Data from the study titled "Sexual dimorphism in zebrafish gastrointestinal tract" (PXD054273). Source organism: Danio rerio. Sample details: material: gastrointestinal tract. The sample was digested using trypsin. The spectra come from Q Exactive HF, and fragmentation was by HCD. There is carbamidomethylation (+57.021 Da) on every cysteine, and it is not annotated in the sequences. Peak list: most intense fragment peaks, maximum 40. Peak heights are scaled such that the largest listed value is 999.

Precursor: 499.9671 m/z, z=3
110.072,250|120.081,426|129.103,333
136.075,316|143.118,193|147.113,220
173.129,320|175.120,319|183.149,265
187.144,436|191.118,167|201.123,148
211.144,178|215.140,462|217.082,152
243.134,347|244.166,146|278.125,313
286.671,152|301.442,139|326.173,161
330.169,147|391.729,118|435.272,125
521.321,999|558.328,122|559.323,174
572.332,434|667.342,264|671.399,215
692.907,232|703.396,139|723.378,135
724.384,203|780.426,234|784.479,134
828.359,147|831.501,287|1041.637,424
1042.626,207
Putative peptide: IETIPIKEQLSVK
Probability: 99%
Alternative assignments: none close
PTMs: none | Elemental formula: C68H120N16O21 | Mass error: -1.3 ppm | Intensity explained: 35% | Bond coverage: 6 of 12 | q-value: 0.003 | Stretches of unproven order: T3-I4, P5-I6, E8-V12
Annotation: 147.113 (y1) | 703.396 (y6) | 831.501 (y7) | 1041.637 (y9) | 521.321 (y9++) | 692.907 (y12++) | 243.134 (b2) | 129.103 (y1-H2O) | 326.173 (b3-H2O) | 215.140 (a2)
Likely co-fragmented peptide: TDLVHFIR (2+, m/z 500.78): 175.120 (y1) | 217.082 (b2) | 330.169 (b3) | 435.272 (y3) | 572.332 (y4) | 671.399 (y5) | 784.479 (y6)